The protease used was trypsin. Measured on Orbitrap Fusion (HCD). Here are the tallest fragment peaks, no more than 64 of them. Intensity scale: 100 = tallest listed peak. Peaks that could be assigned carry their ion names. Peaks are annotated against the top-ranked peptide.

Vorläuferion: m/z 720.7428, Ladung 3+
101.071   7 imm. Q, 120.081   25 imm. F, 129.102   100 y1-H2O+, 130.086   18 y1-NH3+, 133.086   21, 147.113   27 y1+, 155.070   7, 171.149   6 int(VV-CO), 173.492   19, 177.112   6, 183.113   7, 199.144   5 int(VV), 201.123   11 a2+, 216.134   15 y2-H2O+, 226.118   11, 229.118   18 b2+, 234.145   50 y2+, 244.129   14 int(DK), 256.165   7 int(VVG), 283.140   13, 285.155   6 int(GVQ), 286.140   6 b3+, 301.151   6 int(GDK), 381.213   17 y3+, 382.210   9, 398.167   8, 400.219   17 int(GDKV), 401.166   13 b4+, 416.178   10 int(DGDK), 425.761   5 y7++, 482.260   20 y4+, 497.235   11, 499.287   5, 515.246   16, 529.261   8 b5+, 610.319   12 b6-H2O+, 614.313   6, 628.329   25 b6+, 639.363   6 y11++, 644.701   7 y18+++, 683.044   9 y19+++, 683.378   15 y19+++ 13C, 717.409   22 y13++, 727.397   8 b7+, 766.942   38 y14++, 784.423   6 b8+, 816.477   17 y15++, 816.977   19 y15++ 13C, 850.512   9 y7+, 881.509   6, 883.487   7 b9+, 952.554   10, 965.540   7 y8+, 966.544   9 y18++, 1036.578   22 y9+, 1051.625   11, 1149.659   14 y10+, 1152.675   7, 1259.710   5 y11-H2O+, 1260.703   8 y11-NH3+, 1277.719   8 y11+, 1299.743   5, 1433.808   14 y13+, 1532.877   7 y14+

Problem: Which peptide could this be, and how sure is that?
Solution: IDGDKVVGVQLADRIVTFSK [confident]